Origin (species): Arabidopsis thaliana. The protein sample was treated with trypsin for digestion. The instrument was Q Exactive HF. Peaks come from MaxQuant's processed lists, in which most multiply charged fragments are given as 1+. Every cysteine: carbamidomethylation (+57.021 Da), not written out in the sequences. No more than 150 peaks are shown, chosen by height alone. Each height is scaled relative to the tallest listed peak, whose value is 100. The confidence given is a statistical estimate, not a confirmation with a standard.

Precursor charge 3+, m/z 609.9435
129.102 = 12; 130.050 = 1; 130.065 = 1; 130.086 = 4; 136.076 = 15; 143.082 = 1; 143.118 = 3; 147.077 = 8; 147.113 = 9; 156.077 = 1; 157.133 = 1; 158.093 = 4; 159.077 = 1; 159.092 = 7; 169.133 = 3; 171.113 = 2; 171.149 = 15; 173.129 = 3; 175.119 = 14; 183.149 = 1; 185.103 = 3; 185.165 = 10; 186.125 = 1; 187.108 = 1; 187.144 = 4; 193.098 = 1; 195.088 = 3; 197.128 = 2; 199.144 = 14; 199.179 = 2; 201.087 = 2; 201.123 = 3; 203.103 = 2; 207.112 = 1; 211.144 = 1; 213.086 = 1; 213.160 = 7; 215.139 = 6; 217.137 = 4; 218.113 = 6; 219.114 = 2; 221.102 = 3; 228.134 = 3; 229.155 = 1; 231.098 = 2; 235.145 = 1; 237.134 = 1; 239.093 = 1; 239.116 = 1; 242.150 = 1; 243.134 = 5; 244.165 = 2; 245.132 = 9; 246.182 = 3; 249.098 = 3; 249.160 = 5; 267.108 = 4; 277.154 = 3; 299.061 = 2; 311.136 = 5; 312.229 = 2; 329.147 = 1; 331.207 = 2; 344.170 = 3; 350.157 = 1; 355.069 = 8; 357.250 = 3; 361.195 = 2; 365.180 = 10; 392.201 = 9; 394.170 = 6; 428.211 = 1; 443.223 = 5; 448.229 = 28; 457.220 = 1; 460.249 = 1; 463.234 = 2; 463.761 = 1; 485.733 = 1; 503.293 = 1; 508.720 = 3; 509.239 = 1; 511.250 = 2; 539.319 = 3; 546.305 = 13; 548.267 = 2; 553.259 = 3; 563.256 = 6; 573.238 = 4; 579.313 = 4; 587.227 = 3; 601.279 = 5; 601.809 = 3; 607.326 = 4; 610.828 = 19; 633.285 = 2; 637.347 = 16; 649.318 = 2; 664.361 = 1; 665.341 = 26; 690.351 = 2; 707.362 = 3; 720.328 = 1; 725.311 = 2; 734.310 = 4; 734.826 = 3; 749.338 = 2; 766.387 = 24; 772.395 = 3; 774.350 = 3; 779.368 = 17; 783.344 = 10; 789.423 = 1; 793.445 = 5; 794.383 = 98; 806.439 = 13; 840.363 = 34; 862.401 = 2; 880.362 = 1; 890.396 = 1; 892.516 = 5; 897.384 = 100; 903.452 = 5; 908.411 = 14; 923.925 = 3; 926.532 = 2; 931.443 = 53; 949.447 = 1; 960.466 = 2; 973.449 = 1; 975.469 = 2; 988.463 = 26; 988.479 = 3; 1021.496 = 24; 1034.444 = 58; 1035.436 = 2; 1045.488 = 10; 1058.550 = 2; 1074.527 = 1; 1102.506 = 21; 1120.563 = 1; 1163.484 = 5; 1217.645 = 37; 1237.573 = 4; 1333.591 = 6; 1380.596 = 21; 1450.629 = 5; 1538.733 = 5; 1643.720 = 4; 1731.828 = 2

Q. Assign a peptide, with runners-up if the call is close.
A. [+27.9949]-RFYGIEHGGGYDSWR (confidence 0.90)

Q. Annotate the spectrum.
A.
897.38	y8
794.38	b6
1034.44	y9
931.44	b7
840.36	y7
448.23	y3
988.46	b8
665.34	b5
766.39	a6
1380.60	b12
1102.51	b10
637.35	a5
136.08	imm Y
175.12	y1
783.34	y6
1045.49	b9
159.09	imm W
563.26	y4
215.14	internal-IE-CO
1333.59	y12
903.45	a7
311.14	internal-FY
243.13	internal-IE
1163.48	y10
267.11	internal-EH
158.09	y1-NH3
573.24	y10-H2O^2+
1643.72	y14
249.10	internal-EH-H2O
143.12	internal-GI-CO
195.09	internal-HG
508.72	y9-H2O^2+
185.10	b1
344.17	y2-NH3
725.31	b13-H2O^2+
171.11	internal-GI
633.29	b11^2+
361.20	y2
960.47	a8
485.73	b8-H2O^2+
880.36	y8-NH3
239.12	b3-H2O^2+
457.22	b7-H2O^2+